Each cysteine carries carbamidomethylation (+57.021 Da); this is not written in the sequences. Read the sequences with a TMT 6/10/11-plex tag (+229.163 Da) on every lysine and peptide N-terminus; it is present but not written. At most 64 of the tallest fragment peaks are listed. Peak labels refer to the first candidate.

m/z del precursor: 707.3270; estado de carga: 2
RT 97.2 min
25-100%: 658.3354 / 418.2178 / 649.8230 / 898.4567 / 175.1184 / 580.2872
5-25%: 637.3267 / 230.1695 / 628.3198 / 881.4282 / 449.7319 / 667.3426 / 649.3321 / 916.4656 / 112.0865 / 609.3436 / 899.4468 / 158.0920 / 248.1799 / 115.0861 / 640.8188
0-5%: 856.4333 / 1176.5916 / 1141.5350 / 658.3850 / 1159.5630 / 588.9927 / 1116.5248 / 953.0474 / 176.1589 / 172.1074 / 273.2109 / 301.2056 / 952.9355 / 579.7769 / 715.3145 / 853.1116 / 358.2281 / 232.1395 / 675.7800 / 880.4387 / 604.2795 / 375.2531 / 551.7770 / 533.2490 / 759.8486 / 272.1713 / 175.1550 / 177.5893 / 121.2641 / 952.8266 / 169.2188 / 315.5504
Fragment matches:
ion	m/z
y1 +R	175.1184
y2 +G	232.1395
y3 +W	418.2178
y4 +D	533.2490
y5 +A	604.2795
b1 +A	301.2056
b2 +G	358.2281
y1-NH3	158.0920
y6-H2O	715.3145
b7-H3PO4	898.4567
b7-H3PO4^2	449.7319
a1	273.2109
prec-H3PO4^2	658.3354
immonium R-NH3	112.0865
cleaved tag	230.1695
What it could be:
- AGS[Phospho]READWGR | 0.99
Calculated monoisotopic mass: 1412.6401 Da | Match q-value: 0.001 | From protein: MI domain-containing protein (CHLRE_17g696250v5, A0A2K3CNL9) | Residues: 990-999 | Observed mass: 1412.639 Da | Stretches of unproven order: S3-E5

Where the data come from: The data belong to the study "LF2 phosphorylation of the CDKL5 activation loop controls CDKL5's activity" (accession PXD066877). The sample analysed here came from Chlamydomonas reinhardtii. The sample: method: TMT 6-plex, Q Exactive Plus. The digest was prepared with trypsin. Fragmentation was done with HCD.